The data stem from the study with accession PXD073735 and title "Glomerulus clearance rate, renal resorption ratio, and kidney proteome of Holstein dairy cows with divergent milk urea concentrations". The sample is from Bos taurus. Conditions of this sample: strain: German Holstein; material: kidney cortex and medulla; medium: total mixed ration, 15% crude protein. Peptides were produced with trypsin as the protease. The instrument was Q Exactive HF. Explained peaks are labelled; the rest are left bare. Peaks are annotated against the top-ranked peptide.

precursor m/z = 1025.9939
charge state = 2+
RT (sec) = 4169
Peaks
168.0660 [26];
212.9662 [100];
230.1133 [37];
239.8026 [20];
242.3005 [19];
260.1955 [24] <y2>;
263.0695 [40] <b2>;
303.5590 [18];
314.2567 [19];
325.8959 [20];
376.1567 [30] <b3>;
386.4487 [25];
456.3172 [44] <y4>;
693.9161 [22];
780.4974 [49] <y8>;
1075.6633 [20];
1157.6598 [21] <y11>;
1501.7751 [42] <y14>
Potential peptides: {"DM(ox)LC(pam)SQEETFGPVAPVIK": 0.90}
PTMs: oxidation on M2 and propionamide on C4
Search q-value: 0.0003
From protein: Succinate-semialdehyde dehydrogenase (ALDH5A1, A0AAA9TXM1)
Protein's organism: Bos taurus